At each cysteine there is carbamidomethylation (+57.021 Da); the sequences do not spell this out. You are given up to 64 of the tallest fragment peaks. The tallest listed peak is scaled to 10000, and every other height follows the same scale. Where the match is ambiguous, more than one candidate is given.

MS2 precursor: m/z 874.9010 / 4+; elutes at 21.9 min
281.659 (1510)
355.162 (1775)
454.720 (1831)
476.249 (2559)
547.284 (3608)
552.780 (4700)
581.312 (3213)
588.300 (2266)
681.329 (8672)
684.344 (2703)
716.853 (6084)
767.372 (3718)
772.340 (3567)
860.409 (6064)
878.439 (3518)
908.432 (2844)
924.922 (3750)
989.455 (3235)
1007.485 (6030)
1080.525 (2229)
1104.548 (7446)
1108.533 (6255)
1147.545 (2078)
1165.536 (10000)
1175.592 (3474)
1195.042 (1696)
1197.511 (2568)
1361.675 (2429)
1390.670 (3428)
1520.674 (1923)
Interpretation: (pyro)-QIAERPAEETGPQEEEGETAGEAPVSHHAATER
Certainty: 0.99
Calculated mass: 3495.5775 Da; Explained intensity: 90%; Backbone bonds with an ion: 18 of 32; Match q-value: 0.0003; Residues whose order the peaks leave open: Q1-R5, P6-E8, P12-Q13, G17-E18, G21-E22, P24-V25, S26-H27, A30-R33
Assigned peaks:
ion	m/z
PQE internal	355.162
y8(2+)	454.720
y4	476.249
y5	547.284
y10(2+)	552.780
b5	581.312
y11(2+)	588.300
y13(2+)	681.329
y6	684.344
y14(2+)	716.853
y15(2+)	767.372
y17(2+)	860.409
b8	878.439
y8	908.432
y18(2+)	924.922
y19(2+)	989.455
b9	1007.485
y10	1104.548
b10	1108.533
b11-H2O	1147.545
b11	1165.536
y11	1175.592
y23(2+)	1195.042
y13	1361.675
b13	1390.670

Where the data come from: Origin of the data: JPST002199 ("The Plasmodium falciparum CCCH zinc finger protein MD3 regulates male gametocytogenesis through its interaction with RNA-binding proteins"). Sample conditions: organism: Plasmodium falciparum. Enzyme used for proteolysis: trypsin. Fragmented using HCD.